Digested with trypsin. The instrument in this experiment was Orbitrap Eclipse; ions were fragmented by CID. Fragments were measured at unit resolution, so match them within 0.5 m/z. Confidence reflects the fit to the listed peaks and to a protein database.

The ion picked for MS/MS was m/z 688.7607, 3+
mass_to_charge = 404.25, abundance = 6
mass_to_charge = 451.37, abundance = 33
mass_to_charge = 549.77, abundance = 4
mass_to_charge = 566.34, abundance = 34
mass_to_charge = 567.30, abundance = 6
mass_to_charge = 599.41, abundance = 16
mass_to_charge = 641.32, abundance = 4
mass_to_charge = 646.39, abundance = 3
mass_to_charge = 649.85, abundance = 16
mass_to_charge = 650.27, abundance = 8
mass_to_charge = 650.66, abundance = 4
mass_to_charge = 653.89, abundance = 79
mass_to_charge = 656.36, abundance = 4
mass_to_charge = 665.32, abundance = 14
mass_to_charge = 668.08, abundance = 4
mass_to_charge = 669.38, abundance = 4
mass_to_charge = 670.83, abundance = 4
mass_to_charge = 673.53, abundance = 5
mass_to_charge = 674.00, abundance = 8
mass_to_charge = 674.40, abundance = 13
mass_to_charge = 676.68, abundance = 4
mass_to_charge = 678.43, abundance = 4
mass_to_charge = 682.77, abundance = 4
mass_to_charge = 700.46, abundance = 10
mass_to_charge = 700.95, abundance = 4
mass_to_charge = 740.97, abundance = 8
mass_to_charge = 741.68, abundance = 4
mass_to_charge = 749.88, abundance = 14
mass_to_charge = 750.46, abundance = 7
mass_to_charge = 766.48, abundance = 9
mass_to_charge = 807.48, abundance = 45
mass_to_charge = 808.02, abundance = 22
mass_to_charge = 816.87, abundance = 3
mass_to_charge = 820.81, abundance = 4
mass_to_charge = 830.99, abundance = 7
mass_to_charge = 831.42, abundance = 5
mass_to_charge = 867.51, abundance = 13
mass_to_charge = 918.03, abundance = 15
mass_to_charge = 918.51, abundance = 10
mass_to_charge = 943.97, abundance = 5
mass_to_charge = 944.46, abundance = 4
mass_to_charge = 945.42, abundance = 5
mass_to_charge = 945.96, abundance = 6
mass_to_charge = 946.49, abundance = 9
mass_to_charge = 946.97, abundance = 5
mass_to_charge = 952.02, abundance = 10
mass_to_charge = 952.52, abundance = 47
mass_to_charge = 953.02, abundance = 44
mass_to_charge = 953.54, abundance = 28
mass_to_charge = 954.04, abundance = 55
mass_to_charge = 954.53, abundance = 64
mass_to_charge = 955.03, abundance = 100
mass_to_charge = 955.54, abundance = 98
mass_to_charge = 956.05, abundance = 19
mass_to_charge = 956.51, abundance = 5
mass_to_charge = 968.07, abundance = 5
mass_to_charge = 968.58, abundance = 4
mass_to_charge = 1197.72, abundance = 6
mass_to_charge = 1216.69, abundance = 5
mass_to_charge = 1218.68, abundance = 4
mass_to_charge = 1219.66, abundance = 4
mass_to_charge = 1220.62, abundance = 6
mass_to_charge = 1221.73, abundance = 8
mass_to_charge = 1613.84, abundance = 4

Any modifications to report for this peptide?
Yes, it has a TMTpro tag on the N-terminus and a TMTpro tag on K14.

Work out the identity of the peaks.
| m/z | ion |
|---|---|
| 451.37 | y1 |
| 566.34 | y2 |
| 665.32 | y3 |
| 766.48 | y4 |
| 867.51 | y5 |
| 830.99 | y13++ |
| 404.25 | b1 |
| 673.53 | b3 |
| 549.77 | b8++ |
| 1197.72 | b9 |
| 599.41 | b9++ |
| 649.85 | b10++ |
| 700.46 | b11++ |
| 749.88 | b12++ |
| 1613.84 | b13 |
| 807.48 | b13++ |
| 656.36 | b3-NH3 |
| 968.58 | b7-NH3 |
| 740.97 | b12-H2O++ |
| 682.77 | p-H2O+++ |
| 567.30 | y2 isotope |

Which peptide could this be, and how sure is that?
1) (+304.21)-VLRPGGTLVTTVDK(+304.21) [99%]

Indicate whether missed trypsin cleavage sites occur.
None present.